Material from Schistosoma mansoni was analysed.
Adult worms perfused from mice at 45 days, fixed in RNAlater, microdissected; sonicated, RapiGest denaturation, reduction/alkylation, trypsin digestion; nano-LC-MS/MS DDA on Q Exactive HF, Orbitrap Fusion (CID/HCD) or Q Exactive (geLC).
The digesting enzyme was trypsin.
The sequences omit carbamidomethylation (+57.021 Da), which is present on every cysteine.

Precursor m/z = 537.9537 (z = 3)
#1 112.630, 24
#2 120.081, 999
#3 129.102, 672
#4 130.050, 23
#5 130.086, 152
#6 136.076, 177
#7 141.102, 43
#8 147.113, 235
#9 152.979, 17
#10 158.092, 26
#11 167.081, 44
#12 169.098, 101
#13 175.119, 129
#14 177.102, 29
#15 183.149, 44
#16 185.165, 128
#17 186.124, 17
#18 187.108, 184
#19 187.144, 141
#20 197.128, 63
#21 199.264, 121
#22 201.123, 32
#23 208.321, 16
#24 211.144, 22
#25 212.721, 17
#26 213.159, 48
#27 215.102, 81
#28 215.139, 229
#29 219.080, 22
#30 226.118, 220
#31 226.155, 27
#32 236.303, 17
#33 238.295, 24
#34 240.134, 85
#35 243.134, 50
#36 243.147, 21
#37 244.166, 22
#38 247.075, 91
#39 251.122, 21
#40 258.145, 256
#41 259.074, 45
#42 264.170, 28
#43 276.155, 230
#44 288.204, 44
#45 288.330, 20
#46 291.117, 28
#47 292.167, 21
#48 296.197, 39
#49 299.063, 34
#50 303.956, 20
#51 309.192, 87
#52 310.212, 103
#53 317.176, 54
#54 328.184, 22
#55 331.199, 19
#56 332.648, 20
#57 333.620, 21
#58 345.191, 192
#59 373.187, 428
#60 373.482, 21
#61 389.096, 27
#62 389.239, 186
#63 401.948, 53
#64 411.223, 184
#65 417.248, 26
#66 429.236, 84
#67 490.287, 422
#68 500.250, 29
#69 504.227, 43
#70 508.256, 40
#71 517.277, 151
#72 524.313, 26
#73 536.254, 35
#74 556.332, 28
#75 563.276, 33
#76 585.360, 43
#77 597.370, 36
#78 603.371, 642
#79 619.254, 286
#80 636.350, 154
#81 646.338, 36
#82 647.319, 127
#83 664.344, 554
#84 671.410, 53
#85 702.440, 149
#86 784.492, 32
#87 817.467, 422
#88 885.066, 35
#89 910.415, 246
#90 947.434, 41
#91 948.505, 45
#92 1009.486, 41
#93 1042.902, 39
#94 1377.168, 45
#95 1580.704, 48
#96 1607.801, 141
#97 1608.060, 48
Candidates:
#1 KYPAGFMDVITIEK, high
PTMs: none | Bonds covered: 10 of 13 | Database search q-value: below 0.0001 | Observed mass: 1610.839 Da
Labelled peaks: {"120.08": "imm(F)", "129.10": "y1-H2O", "603.37": "y5", "664.34": "b6", "373.19": "internal PAGF", "490.29": "y4", "817.47": "y7", "619.25": "internal PAGFMD", "258.15": "y2-H2O", "910.42": "b8", "147.11": "y1", "276.16": "y2", "215.14": "internal IT", "226.12": "internal PAG", "389.24": "y3", "187.11": "internal DV-CO", "136.08": "imm(Y)", "636.35": "a6", "130.09": "y1-NH3", "517.28": "b5", "702.44": "y6", "187.14": "internal IT-CO", "185.17": "internal VI-CO", "647.32": "b6-NH3", "169.10": "internal PA", "247.08": "internal MD", "429.24": "internal DVIT", "215.10": "internal DV", "197.13": "internal IT-H2O", "243.13": "internal IE", "213.16": "internal VI", "948.51": "y8", "504.23": "internal PAGFM", "141.10": "internal PA-CO", "585.36": "y5-H2O", "1009.49": "b9", "646.34": "b6-H2O", "500.25": "b5-NH3", "264.17": "a2", "219.08": "internal MD-CO", "328.18": "internal DVI", "292.17": "b2"}